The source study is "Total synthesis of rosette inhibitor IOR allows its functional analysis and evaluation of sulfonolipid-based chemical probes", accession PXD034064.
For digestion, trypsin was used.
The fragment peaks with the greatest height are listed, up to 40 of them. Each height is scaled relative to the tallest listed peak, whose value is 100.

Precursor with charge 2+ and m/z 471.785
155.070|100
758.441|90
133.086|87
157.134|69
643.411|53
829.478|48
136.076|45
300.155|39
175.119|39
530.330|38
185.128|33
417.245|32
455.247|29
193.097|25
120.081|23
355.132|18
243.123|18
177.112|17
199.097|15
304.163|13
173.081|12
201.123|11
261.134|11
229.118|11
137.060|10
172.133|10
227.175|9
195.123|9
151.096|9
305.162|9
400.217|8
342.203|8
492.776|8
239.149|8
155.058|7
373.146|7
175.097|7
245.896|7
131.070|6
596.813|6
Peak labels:
| m/z | ion |
|---|---|
| 175.119 | y1 |
| 304.163 | y2 |
| 417.245 | y3 |
| 530.330 | y4 |
| 643.411 | y5 |
| 758.441 | y6 |
| 829.478 | y7 |
| 185.128 | b2 |
| 300.155 | b3 |
| 400.217 | y3-NH3 |
| 157.134 | a2 |
| 201.123 | internal-DL-CO |
| 227.175 | internal-LL |
| 229.118 | internal-DL |
| 342.203 | internal-DLL |
Suggested sequence: LADLLLER 0.99
Modified residues: none
Elemental formula: C42H75N11O13
Intensity explained: 50%
Cleavages seen: 7 of 7
Protein match: Delta-1-pyrroline-5-carboxylate synthase (PTSG_08123, F2UI23)
Precursor neutral mass: 941.555 Da
Residues whose order the peaks leave open: none